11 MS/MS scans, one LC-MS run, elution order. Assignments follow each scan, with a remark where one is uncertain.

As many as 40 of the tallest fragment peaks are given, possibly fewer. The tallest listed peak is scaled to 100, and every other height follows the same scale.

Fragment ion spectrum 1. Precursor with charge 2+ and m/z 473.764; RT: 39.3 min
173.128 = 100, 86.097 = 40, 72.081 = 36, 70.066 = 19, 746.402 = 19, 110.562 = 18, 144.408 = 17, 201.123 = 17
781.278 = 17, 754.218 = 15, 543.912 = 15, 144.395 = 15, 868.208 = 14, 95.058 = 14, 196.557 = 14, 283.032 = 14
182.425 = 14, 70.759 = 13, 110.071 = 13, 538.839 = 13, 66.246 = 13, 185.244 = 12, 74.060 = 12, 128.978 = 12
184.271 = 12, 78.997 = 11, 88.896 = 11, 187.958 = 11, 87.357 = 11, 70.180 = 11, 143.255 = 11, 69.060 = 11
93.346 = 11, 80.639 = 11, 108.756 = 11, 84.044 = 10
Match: no peptide assigned

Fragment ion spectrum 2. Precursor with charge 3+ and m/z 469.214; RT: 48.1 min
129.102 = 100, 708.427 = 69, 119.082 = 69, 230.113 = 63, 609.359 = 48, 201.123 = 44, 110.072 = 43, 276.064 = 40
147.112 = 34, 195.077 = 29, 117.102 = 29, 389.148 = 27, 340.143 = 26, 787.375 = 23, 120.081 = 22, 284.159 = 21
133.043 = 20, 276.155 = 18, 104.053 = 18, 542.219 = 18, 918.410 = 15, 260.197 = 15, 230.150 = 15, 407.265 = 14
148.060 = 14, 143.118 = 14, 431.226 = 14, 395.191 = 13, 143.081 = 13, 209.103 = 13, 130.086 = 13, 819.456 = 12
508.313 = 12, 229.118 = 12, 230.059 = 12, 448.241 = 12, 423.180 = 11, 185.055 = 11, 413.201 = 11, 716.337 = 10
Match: VC[Carbamidomethyl]DLMAHMATKE
Conf.: secure, 99%
Lower-ranked matches: nothing close
Molecular formula: C57H96N16O19S3
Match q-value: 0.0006
Protein match: Glyceraldehyde-3-phosphate dehydrogenase (GAPDH, A0A671WJL7)
Fragment matches:
- imm. M, 104.053
- imm. H, 110.072
- imm. C(cam), 133.043
- y1, 148.060
- y2, 276.155
- y4, 448.241
- y6, 716.337
- y7, 787.375
- y8, 918.410

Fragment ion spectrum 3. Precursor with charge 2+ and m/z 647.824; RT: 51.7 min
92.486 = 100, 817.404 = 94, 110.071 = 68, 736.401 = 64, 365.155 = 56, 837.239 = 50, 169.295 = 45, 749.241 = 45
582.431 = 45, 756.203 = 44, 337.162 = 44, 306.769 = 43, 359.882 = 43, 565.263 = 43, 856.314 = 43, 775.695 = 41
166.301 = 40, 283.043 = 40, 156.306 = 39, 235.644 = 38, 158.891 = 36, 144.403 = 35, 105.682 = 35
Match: [Acetyl]-ANHLSESLPER
Conf.: probable, 90%
Lower-ranked matches: nothing close
Molecular formula: C54H87N17O20
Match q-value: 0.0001
Protein match: Peroxisomal carnitine O-octanoyltransferase (CROT, A0A671UQM5)
Fragment matches:
- imm. H, 110.071
- a3, 337.162
- b3, 365.155
- b5, 565.263
- y7, 817.404

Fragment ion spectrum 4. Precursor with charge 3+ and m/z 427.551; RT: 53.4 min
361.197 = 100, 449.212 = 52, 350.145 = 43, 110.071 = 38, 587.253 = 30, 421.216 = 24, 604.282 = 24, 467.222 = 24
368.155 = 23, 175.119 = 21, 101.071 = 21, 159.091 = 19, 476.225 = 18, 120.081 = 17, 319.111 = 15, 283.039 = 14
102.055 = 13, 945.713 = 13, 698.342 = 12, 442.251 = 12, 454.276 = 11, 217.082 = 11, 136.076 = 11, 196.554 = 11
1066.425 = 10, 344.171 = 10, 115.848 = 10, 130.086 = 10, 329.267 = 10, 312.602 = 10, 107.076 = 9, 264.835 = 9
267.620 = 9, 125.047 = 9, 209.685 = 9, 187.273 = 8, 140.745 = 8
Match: ETHVPLQDWR
Conf.: secure, 99%
Lower-ranked matches: nothing close
Molecular formula: C57H85N17O17
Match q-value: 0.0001
Protein match: L-glutamate gamma-semialdehyde dehydrogenase (ALDH4A1, A0A671VPN3)
Fragment matches:
- imm. Q, 101.071
- a1, 102.055
- imm. H, 110.071
- imm. W, 159.091
- y1, 175.119
- y2-NH3, 344.171
- b3-H2O, 350.145
- y2, 361.197
- b3, 368.155
- b4-H2O, 449.212
- b4, 467.222
- y3, 476.225
- y4-NH3, 587.253
- y4, 604.282

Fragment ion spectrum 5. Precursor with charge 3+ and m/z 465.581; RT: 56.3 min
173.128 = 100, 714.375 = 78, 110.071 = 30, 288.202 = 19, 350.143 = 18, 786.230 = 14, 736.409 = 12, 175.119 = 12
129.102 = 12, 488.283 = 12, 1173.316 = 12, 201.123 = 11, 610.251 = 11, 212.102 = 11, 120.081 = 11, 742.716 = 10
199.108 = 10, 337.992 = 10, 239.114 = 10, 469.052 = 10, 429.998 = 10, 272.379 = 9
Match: SLETHLPEAELR
Conf.: probable, 90%
Lower-ranked matches: nothing close
Molecular formula: C60H99N17O21
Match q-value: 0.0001
Protein match: Beta-ureidopropionase (UPB1, A0A671XIF1)
Fragment matches:
- imm. H, 110.071
- a2, 173.128
- y1, 175.119
- b2, 201.123
- internal TH, 239.114
- y2, 288.202
- y4, 488.283
- y6, 714.375

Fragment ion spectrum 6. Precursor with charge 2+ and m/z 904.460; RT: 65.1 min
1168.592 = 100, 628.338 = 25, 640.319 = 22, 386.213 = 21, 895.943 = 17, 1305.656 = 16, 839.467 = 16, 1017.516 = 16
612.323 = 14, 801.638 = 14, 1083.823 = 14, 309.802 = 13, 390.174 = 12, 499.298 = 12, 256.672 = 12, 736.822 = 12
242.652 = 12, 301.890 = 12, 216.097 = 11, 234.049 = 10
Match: LFNQHPTLNDELPNR
Conf.: probable, 90%
Lower-ranked matches: nothing close
Molecular formula: C79H122N24O25
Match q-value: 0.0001
Protein match: Flavin-containing monooxygenase (LOC115591440, A0A671V279)
Fragment matches:
- y3, 386.213
- internal FNQ, 390.174
- y4, 499.298
- a5, 612.323
- y5, 628.338
- b5, 640.319
- p-NH3++, 895.943
- y10, 1168.592
- y11, 1305.656

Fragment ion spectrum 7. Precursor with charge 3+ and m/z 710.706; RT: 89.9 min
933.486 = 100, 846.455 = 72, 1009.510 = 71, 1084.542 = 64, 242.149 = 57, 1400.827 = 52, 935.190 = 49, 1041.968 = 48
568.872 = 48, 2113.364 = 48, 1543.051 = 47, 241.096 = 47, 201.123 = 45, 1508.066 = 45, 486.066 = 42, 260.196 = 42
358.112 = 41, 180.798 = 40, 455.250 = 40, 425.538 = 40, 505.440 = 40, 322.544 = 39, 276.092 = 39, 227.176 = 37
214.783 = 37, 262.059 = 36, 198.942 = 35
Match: LSLQERDNQLSTLQDELK
Conf.: probable, 90%
Lower-ranked matches: nothing close
Molecular formula: C89H152N26O34
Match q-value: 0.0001
Protein match: Ribosome binding protein 1a (RRBP1, A0A671YV38)
Fragment matches:
- b2, 201.123
- y2, 260.196
- y7, 846.455
- y8, 933.486
- b9, 1084.542

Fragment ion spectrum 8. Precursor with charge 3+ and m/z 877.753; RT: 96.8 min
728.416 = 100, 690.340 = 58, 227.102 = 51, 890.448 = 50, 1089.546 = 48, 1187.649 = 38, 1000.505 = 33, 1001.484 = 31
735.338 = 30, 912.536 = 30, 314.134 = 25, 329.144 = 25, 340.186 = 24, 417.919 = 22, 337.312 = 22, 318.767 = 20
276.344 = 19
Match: AQEAMSQQSQEPESSTALPELLEK
Conf.: uncertain, 60%
Lower-ranked matches: other [uncertain, 40%]
Fragment matches:
- internal PES, 314.134
- b3, 329.144
- internal LPE, 340.186
- y6, 728.416
- y8, 912.536
- y11, 1187.649

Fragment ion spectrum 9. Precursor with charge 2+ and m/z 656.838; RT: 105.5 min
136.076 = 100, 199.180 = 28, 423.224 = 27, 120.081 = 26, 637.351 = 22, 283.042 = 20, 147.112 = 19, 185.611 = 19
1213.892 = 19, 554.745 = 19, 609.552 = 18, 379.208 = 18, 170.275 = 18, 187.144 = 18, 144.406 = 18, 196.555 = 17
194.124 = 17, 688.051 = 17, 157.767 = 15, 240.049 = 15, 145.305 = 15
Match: not identified

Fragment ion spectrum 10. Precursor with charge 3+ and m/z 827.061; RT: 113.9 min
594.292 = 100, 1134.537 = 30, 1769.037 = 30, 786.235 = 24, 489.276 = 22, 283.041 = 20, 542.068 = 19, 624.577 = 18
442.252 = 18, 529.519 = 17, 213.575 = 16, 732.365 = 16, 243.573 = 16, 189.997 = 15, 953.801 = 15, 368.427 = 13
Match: GGPPFAFVQFEDPRDSQDAVSGR
Conf.: uncertain, 60%
Lower-ranked matches: other [uncertain, 40%]
Fragment matches:
- y5, 489.276
- y11++, 594.292
- y7, 732.365
- y20++, 1134.537

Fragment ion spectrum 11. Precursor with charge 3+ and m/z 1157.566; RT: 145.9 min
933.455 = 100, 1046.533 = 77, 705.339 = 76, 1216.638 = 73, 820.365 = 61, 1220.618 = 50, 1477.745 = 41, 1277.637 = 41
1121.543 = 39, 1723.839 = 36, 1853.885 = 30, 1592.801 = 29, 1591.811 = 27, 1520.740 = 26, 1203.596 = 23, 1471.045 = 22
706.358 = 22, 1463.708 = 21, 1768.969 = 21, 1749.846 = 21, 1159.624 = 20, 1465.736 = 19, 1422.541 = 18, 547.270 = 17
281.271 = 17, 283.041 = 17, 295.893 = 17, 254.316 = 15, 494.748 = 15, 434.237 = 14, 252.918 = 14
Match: GATWVALHNGGGVGWGEVMNGGFGLLLDGTEEAAK
Conf.: probable, 90%
Lower-ranked matches: nothing close
Molecular formula: C154H232N42O48S
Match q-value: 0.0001
Protein match: Urocanate hydratase (UROC1, A0A671W113)
Fragment matches:
- y5, 547.270
- y7, 705.339
- y8, 820.365
- y9, 933.455
- y10, 1046.533
- b12, 1121.543
- y11, 1159.624
- b13-NH3, 1203.596
- y12, 1216.638
- b13, 1220.618
- b14, 1277.637
- b15, 1463.708
- y15, 1477.745
- b16, 1520.740
- y16, 1591.811
- y16 M+1, 1592.801

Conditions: organism=Sparus aurata. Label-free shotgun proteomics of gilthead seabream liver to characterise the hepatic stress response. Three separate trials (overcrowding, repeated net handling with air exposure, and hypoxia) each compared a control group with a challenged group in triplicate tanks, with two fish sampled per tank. The sample was digested using trypsin. The mass spectrometer was Q Exactive.